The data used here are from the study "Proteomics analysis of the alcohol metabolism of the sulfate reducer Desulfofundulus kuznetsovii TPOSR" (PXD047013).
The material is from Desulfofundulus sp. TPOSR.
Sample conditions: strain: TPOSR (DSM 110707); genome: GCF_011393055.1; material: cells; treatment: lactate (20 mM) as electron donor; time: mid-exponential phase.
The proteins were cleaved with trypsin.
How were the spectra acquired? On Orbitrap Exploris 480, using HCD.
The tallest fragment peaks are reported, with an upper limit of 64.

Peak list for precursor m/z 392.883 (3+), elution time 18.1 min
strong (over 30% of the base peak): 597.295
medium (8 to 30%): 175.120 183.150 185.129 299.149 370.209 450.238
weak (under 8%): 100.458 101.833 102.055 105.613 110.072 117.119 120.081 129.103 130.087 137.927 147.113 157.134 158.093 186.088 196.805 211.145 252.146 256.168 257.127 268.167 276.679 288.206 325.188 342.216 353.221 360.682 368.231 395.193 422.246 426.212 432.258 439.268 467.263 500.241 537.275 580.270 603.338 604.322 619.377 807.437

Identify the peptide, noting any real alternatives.
LAANPIPGMHR (confidence 99%)

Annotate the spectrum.
imm(H): 110.07
a2: 157.13
y1-NH3: 158.09
y1: 175.12
int(PI-CO): 183.15
b2: 185.13
int(AN): 186.09
int(PI): 211.15
b3: 256.17
int(AAN): 257.13
int(IPG): 268.17
y5++: 299.15
int(NPI): 325.19
a4: 342.22
b4: 370.21
a5: 439.27
b5-NH3: 450.24
b5: 467.26
y4: 500.24
y5-NH3: 580.27
y5: 597.30
y7: 807.44